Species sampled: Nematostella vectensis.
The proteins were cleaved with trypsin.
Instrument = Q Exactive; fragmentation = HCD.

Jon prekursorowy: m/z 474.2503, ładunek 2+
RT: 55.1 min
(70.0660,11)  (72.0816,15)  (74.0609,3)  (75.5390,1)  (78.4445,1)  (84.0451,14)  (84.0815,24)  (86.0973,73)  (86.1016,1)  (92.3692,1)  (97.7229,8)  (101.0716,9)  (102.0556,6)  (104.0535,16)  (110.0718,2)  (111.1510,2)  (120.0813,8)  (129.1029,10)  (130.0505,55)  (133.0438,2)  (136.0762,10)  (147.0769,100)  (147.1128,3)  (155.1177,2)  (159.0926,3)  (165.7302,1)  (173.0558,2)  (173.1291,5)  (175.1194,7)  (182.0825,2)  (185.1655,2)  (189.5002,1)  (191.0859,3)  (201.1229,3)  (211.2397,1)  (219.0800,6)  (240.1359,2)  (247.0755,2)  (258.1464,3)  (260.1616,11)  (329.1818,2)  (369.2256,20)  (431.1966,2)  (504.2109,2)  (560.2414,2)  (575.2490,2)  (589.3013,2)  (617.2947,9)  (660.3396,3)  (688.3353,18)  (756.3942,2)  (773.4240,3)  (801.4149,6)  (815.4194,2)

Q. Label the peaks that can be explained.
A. [(147.08, "y1 +Q"), (260.16, "y2 +I"), (258.15, "b2 +KE"), (504.21, "b4 +DM"), (617.29, "b5 +I"), (688.34, "b6 +A"), (801.41, "b7 +I"), (130.05, "y1-NH3"), (240.14, "b2-H2O"), (589.30, "a5"), (660.34, "a6"), (773.42, "a7"), (219.08, "int(DM-CO)"), (247.08, "int(DM)"), (431.20, "int(DMIA)"), (84.05, "imm E-H2O"), (84.08, "imm K-NH3"), (86.10, "imm L/I"), (101.07, "imm Q"), (102.06, "imm E"), (104.05, "imm M")]

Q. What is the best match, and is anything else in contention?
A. KEDMIAIQ
Confidence in the match: 95%